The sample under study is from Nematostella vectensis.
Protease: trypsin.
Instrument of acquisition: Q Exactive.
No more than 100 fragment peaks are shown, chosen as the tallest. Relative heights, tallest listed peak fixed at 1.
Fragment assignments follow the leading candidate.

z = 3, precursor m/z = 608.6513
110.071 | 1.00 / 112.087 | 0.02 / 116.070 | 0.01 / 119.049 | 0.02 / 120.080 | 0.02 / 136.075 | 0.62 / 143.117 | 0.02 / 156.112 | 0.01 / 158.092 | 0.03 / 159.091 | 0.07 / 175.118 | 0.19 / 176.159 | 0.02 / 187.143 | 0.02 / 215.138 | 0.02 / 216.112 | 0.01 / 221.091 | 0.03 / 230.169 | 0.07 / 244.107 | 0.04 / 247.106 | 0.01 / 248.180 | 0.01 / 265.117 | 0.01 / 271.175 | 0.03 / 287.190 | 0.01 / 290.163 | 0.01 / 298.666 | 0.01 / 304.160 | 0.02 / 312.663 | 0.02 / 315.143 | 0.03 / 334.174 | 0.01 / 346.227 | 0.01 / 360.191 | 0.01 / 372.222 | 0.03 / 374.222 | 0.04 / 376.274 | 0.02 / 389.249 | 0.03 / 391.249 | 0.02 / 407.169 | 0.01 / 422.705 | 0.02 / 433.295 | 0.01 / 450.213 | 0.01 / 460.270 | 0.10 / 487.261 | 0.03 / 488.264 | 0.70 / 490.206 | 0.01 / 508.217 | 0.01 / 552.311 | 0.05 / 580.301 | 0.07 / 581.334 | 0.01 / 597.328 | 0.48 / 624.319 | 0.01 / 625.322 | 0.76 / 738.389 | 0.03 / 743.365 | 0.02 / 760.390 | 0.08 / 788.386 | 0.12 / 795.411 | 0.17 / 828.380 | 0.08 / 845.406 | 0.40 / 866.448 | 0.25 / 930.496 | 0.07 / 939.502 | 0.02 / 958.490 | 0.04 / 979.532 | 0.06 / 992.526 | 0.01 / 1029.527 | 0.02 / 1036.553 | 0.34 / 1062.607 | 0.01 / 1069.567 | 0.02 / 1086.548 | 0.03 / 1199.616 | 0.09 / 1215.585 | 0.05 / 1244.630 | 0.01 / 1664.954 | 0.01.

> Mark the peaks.
175.118 y1 +R | 389.249 y3 +TL | 552.311 y4 +Y | 738.389 y5 +W | 795.411 y6 +G | 866.448 y7 +A | 979.532 y8 +I | 1036.553 y9 +G | 1199.616 y10 +Y | 287.190 b1 +[TMT6plex]-G | 374.222 b2 +S | 488.264 b3 +N | 625.322 b4 +H | 788.386 b5 +Y | 845.406 b6 +G | 958.490 b7 +I | 1029.527 b8 +A | 1086.548 b9 +G | 158.092 y1-NH3 | 271.175 y2-NH3 | 372.222 y3-NH3 | 304.160 b4-H2O++ | 828.380 b6-NH3 | 346.227 a2 | 460.270 a3 | 597.328 a4 | 760.390 a5 | 930.496 a7 | 187.143 TL-CO internal | 215.138 TL internal | 216.112 GW-CO internal | 221.091 YG internal | 244.107 GW internal | 247.106 YT-H2O internal | 265.117 YT internal | 315.143 AGW internal | 334.174 YGI internal | 407.169 GWY internal | 508.217 GWYT internal | 110.071 H immonium | 112.087 R-NH3 immonium | 136.075 Y immonium | 159.091 W immonium | 230.169 intact tag

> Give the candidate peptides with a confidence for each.
[TMT6plex]-GSNHYGIAGWYTLR - 0.99

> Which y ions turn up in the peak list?
y1, y3, y4, y5, y6, y7, y8, y9 and y10.

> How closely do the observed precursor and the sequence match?
With a calculated m/z of 608.6512, the error comes to +0.2 ppm.

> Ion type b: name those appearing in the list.
b1, b2, b3, b4, b5, b6, b7, b8 and b9.

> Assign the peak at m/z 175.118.
At m/z 175.118 the ion is y1, which denotes the last residue (R), charge 1+.